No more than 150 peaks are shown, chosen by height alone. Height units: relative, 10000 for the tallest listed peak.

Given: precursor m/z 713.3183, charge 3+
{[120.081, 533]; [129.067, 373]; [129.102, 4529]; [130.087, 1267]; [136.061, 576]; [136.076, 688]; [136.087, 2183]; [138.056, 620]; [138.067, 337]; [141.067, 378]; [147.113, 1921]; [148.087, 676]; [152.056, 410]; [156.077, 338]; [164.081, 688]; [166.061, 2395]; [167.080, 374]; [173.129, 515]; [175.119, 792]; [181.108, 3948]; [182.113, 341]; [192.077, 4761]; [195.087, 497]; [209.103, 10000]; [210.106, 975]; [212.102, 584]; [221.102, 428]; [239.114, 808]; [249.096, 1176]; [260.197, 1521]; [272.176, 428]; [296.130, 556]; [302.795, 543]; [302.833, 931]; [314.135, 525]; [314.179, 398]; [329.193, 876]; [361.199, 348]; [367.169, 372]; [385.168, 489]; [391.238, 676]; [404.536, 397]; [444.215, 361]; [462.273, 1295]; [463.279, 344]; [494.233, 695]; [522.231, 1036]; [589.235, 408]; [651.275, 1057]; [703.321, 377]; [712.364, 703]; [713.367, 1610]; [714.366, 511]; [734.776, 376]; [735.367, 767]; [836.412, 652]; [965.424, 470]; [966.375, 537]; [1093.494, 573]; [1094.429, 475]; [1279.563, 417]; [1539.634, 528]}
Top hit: AHPSEAHEGEEQTSADAMIK (90%)
Mods: none
Elemental formula: C87H136N26O35S
Precursor mass error: -2.4 ppm
Bonds covered: 9 of 19
Neutral mass: 2136.933 Da
Order not shown by the fragments: A1-H2, P3-E5, A6-E8, G9-Q12, S14-D16
Peak labels: 129.102 is y1-H2O+, 130.087 is y1-NH3+, 147.113 is y1+, 181.108 is a2+, 182.113 is a2+ isotope, 209.103 is b2+, 210.106 is b2+ isotope, 260.197 is y2+, 314.135 is int. PSE, 385.168 is int. PSEA, 391.238 is y3+, 462.273 is y4+, 463.279 is y4+ isotope, 494.233 is a5+, 522.231 is b5+, 651.275 is int. PSEAHE, 735.367 is y7+, 836.412 is y8+, 965.424 is y18++, 1279.563 is y12+

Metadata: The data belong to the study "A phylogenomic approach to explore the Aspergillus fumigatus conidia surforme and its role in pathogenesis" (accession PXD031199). The sample: material: conidial surface peptides (trypsin shaving); medium: potato dextrose agar. The digestion used trypsin. What were the spectra measured on? Q Exactive HF.